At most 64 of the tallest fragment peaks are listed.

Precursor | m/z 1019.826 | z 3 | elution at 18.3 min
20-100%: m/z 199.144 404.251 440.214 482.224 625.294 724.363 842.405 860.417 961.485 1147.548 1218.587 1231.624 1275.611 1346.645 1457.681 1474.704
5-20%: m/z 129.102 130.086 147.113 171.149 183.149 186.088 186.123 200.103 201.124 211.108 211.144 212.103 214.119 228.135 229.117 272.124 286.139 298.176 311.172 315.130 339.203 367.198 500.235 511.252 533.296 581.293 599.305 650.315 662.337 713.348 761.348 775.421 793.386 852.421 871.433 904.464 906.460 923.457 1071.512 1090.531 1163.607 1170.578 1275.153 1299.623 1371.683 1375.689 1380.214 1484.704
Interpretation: EVGVDVNFPNVEANVQAGAGEGELEESAVK (almost certain)
Modifications: none | Calculated monoisotopic mass: 3056.4575 Da | Cleavages seen: 23 of 29 | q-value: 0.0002 | Stretches of unproven order: E1-V2, V4-D5, P9-N10, A13-N14, S27-V29
Ion assignments:
129.10  y1-H2O+
130.09  y1-NH3+
147.11  y1+
186.09  internal AN
186.12  internal VN-CO
200.10  internal QA
201.12  a2+
211.11  b2-H2O+
212.10  internal PN
214.12  internal VN
228.14  internal VQ
229.12  b2+
272.12  internal GVD
286.14  b3+
311.17  internal PNV
315.13  internal EAN
367.20  b4-H2O+
404.25  y4+
440.21  internal PNVE
482.22  b5-H2O+
500.24  b5+
511.25  internal PNVEA
533.30  y5+
581.29  b6-H2O+
599.31  b6+
625.29  internal PNVEAN
662.34  y6+
713.35  b7+
775.42  y7+
842.41  b8-H2O+
860.42  b8+
904.46  y8+
961.49  y9+
1071.51  b10+
1090.53  y10+
1147.55  y11+
1170.58  b11+
1218.59  y12+
1275.61  y13+
1299.62  b12+
1346.65  y14+
1457.68  y15-NH3+
1474.70  y15+
1484.70  b14+

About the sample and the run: Recorded for this sample: strain: H9c2. Enzymatic digestion was performed using trypsin. Frag. method: HCD.